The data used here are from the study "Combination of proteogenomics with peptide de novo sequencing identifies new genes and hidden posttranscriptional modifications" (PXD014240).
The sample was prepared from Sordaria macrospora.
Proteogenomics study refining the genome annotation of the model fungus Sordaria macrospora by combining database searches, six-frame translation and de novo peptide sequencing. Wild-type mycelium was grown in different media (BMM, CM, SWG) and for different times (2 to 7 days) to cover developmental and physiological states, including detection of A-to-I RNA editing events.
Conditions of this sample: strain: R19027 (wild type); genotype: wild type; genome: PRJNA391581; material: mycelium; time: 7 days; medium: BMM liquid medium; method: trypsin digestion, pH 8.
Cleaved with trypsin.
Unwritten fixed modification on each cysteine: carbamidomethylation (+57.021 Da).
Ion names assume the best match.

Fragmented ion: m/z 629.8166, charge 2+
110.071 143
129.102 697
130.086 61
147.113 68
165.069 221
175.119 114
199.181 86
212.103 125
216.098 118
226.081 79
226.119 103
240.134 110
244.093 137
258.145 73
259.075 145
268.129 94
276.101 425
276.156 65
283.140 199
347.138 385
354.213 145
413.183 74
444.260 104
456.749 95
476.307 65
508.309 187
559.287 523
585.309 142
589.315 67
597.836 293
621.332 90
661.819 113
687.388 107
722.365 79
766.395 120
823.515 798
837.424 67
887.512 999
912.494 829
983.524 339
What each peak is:
147.11	y1 +K
276.16	y2 +E
559.29	y4 +PW
687.39	y5 +K
912.49	y7 +PQ
456.75	y7^2
983.52	y8 +A
276.10	b2 +M[+15.9949]Q
347.14	b3 +A
129.10	y1-H2O
130.09	y1-NH3
258.15	y2-H2O
212.10	b2-CH4SO
259.08	b2-NH3
283.14	b3-CH4SO
354.21	internal PQK
413.18	internal PWE
Potential peptides:
1. M[+15.9949]QAPQKPWEK, 0.99
Formula: C56H87N15O16S | Calculated mass: 1257.6176 Da | Error: +0.8 ppm | Backbone bonds with an ion: 6 of 9 | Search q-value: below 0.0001 | From protein: Uncharacterized protein (SMACR_02451, A0A8S8ZND1) | Location: 200-209 | Measured neutral mass: 1257.619 Da